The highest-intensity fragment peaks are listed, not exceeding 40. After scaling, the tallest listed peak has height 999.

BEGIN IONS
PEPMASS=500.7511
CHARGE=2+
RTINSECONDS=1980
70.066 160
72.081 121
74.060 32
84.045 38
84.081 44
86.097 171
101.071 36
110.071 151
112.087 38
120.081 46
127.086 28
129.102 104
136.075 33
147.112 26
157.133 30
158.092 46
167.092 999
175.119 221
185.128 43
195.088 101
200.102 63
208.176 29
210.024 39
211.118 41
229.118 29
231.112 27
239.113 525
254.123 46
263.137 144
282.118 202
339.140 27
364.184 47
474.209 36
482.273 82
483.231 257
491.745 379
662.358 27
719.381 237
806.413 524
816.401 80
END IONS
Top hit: H(cam)SGYPGGLR (70%) / (cam)-HSGYPGGLR (20%)
The doubt is over which residue is modified.
Protein match: Large ribosomal subunit protein uL13 (rplM, A0A9R0NRE3)
Location: 77-85
Neutral mass: 999.488 Da
Labelled peaks (best match):
Imm-P	70.066
Imm-L/I	86.097
Imm-H	110.071
Imm-R-NH3	112.087
Imm-Y	136.075
y1-NH3	158.092
a1	167.092
y1	175.119
a2	254.123
b2	282.118
b3	339.140
y5-NH3	482.273
p-H2O²⁺	491.745
y6	662.358
y7	719.381
y8	806.413

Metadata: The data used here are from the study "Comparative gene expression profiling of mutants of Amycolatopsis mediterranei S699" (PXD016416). Derived from Amycolatopsis mediterranei S699. Cells lysed in SDS/DTT buffer with heat-freeze cycles and bead beating, acetone/TCA precipitation, trypsin digestion (in-solution or in-gel), nanoLC C18 reversed-phase with data-dependent MS/MS on an Orbitrap. The protease used was trypsin. The experiment used Q Exactive as its mass spectrometer.